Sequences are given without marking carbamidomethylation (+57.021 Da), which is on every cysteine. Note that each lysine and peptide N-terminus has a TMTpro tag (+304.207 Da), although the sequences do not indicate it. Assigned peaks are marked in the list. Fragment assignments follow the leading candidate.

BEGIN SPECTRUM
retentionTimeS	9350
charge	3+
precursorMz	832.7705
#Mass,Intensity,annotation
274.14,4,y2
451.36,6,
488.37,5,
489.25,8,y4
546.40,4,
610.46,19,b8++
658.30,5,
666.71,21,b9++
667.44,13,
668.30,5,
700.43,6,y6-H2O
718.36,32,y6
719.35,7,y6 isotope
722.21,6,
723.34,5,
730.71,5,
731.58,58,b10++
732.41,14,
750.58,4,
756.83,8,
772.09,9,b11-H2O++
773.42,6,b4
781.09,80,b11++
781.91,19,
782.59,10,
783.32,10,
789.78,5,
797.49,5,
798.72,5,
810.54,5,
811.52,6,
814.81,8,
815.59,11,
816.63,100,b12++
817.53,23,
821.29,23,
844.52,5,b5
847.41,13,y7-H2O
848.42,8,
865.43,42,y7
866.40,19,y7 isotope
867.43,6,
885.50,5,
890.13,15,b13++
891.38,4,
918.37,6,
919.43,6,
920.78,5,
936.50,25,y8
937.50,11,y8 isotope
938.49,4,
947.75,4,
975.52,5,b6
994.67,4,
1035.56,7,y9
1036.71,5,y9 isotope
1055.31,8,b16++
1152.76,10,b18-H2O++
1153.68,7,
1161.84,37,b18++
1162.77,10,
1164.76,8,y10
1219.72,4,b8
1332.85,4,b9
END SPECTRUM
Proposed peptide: LLLEAMDELEVAFNN(+0.98)TNVR (0.50); LLLEAMDELEVAFN(+0.98)NTNVR (0.45)
Species: Homo sapiens
Precursor neutral mass: 2495.290 Da

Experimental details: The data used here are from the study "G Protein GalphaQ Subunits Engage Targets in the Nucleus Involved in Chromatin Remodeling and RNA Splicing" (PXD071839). The sample was taken from Homo sapiens. The sample: strain: HEK293A; material: cells; extract: streptavidin pulldown of biotinylated proteins; multiplexed conditions: Galphaq(Q209L)-TurboID, Galphaq(wild type)-TurboID, TurboID-CaaX control. Proteolysis: trypsin. Mass spectrometer Orbitrap Fusion, fragmentation CID. The fragment scans are low resolution (about ±0.5 m/z).